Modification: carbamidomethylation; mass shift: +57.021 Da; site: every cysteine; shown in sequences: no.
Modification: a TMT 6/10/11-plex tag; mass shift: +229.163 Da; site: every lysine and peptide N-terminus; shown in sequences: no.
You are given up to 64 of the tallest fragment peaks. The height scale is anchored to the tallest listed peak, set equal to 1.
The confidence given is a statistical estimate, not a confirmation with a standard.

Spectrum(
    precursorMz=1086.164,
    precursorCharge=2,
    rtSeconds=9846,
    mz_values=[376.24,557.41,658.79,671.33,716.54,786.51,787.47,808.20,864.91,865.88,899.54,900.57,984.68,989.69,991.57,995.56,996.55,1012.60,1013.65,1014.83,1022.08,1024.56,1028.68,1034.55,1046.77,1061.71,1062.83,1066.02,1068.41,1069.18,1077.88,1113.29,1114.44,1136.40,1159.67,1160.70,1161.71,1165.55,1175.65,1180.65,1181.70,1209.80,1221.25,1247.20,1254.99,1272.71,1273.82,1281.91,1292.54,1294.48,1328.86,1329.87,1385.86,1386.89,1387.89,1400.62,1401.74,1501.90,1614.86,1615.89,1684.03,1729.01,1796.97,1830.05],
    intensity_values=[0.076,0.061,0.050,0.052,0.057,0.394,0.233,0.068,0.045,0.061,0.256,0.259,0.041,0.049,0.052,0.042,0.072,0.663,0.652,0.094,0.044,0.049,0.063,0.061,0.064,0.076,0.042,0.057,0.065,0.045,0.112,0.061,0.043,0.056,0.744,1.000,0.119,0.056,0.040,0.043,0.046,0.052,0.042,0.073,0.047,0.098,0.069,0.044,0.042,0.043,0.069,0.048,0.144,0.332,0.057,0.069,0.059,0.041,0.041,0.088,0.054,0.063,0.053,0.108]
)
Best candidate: ITLNDLIPAFQNLLK
Chance of being right: 99%
Not ruled out: none found
Mods: only the fixed ones | Theoretical neutral mass: 2170.3131 Da | Backbone bonds with an ion: 8 of 14 | Protein: Serine/threonine-protein phosphatase 2A 65 kDa regulatory subunit A beta isoform (PPP2R1B, P30154) | Residues: 290-304 | Species: Homo sapiens | Precursor neutral mass: 2170.313 Da | Order taken from the database: I1-L3, P8-A9, F10-Q11, N12-L14
Marked peaks:
* 1159.67 = y8
* 1012.60 = b7
* 786.51 = b5
* 899.54 = b6
* 787.47 = b5 13C
* 1385.86 = y10
* 1077.88 = parent-17^2+
* 1272.71 = y9
* 376.24 = y1
* 1273.82 = y9 13C
* 808.20 = y12^2+
* 557.41 = b3
* 716.54 = y4
* 991.57 = y6
* 671.33 = b4
* 1180.65 = b9
* 995.56 = b7-17
* 1614.86 = y12
* 984.68 = a7

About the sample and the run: The material is from Homo sapiens. Conditions of this sample: fraction: 18. Peptides were produced with trypsin as the protease. Instrument used: Orbitrap Fusion Lumos. Fragmentation used: CID. Expect fragment mass errors of up to 0.5 m/z.